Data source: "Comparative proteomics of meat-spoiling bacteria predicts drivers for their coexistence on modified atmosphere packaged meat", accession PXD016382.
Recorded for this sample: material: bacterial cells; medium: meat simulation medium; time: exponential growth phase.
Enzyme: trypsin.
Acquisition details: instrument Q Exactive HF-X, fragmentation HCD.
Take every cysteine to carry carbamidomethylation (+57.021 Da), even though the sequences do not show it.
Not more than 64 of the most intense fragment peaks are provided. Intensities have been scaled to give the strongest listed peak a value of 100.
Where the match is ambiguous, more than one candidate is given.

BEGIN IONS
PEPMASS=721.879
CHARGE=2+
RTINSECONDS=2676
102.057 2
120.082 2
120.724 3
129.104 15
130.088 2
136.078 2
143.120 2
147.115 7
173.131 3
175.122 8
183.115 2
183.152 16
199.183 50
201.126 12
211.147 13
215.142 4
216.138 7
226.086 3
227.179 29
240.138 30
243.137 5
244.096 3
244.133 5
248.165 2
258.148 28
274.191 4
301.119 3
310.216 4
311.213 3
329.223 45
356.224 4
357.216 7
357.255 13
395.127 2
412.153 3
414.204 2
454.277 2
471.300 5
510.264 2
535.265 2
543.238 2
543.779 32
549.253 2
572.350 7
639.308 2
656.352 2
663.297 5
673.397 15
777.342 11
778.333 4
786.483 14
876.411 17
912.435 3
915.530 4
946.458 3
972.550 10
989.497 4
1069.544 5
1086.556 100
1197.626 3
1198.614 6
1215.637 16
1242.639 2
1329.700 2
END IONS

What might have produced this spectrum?
ISGVPIVNNMQDR - 0.90

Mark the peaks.
a2 at 173.131, y1 at 175.122, b2-H2O at 183.115, int PI-CO at 183.152, b2 at 201.126, int PI at 211.147, b3-H2O at 240.138, int QD at 244.096, int SGV at 244.133, b3 at 258.148, int VPI at 310.216, a4 at 329.223, b4 at 357.216, b5 at 454.277, y9-NH3 2+ at 535.265, y9 2+ at 543.779, y4 at 549.253, y5 at 663.297, y6 at 777.342, y7 at 876.411, y8 at 989.497, y9 at 1086.556, y11 at 1242.639